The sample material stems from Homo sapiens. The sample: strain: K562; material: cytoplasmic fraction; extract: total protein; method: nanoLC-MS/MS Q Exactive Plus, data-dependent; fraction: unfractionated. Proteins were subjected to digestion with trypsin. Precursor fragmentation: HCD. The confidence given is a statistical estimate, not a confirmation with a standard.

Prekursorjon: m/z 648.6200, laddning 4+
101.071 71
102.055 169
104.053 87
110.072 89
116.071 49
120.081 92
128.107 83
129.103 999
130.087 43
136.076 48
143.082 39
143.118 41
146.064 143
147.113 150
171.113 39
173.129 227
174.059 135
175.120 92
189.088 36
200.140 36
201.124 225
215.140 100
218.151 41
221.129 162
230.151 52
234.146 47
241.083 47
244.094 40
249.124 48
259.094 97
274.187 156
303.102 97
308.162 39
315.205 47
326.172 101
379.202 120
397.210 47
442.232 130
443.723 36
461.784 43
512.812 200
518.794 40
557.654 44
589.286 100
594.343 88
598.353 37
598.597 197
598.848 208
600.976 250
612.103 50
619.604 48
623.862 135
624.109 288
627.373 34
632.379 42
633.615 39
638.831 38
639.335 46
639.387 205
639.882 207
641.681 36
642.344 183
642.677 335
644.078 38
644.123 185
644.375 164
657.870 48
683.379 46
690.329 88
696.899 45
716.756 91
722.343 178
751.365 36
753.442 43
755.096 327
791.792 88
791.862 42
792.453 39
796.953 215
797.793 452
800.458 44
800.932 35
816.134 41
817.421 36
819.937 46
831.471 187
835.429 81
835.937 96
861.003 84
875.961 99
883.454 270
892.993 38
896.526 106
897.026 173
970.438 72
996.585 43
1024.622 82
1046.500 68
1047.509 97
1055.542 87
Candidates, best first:
* VTKDGVTVAKSIDLKDKYKNIGAK (0.90)
Modifications: none
Elemental formula: C115H199N31O36
Intensity explained: 46%
Cleavages seen: 15 of 23
Protein: 60 kDa heat shock protein, mitochondrial (HSPD1, P10809)
Location: 73-96
Organism: Homo sapiens
Neutral mass: 2590.451 Da
Stretches of unproven order: G5-V6, T7-V8, L14-K15, K17-G22
Peak assignments: {"147.11": "y1", "218.15": "y2", "518.79": "y9²⁺", "639.39": "y11²⁺", "696.90": "y12²⁺", "753.44": "y13²⁺", "796.95": "y14²⁺", "861.00": "y15²⁺", "896.53": "y16²⁺", "996.59": "y18²⁺", "716.76": "y20³⁺", "755.10": "y21³⁺", "797.79": "y22³⁺", "598.60": "y22⁴⁺", "831.47": "y23³⁺", "623.86": "y23⁴⁺", "201.12": "b2", "800.46": "b8", "657.87": "b13²⁺", "557.65": "b16³⁺", "129.10": "y1-H2O", "130.09": "y1-NH3", "200.14": "y2-H2O", "683.38": "b7-H2O", "173.13": "a2", "644.12": "prec-H2O⁴⁺", "644.38": "prec-NH3⁴⁺", "136.08": "imm(Y)", "598.85": "y22⁴⁺ 13C", "624.11": "y23⁴⁺ 13C", "897.03": "y16²⁺ 13C"}